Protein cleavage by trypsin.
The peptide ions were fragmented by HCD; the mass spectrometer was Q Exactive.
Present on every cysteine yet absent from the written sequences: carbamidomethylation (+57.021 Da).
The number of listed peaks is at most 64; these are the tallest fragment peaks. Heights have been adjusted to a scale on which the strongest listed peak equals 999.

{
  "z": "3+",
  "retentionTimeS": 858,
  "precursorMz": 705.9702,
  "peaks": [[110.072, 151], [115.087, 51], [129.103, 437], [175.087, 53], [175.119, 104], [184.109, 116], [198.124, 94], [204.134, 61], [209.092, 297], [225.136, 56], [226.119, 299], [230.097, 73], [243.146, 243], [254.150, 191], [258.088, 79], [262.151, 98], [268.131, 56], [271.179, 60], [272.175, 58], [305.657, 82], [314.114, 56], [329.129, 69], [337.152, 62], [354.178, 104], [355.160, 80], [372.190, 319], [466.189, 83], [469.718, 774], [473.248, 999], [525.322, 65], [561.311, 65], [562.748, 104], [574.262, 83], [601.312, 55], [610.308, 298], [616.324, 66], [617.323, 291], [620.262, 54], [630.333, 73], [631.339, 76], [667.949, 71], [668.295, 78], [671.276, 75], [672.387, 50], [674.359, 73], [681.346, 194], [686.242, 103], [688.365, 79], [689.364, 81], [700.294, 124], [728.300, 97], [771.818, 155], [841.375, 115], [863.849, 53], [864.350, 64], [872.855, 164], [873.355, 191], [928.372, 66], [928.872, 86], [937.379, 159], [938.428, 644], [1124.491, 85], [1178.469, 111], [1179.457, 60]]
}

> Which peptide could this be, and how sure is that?
NKEW[+15.9949]SSEDGEPCAHPNSR, high, 90%

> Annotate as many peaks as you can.
m/z 110.072: H immonium
m/z 175.119: y1
m/z 225.136: b2-H2O
m/z 226.119: b2-NH3
m/z 243.146: b2
m/z 262.151: y2
m/z 305.657: y5^2
m/z 329.129: internal PCA
m/z 354.178: b3-H2O
m/z 355.160: b3-NH3
m/z 372.190: b3
m/z 466.189: internal PCAH
m/z 469.718: y8^2
m/z 473.248: y4
m/z 562.748: y10^2
m/z 574.262: b4
m/z 610.308: y5
m/z 620.262: y11^2
m/z 667.949: y17^3
m/z 681.346: y6
m/z 700.294: precursor-NH3^3
m/z 728.300: y13^2
m/z 771.818: y14^2
m/z 841.375: y7
m/z 863.849: y15-H2O^2
m/z 864.350: y15-NH3^2
m/z 872.855: y15^2
m/z 873.355: y15^2 iso1
m/z 928.372: y16-H2O^2
m/z 928.872: y16-NH3^2
m/z 937.379: y16^2
m/z 938.428: y8
m/z 1124.491: y10
m/z 1178.469: b10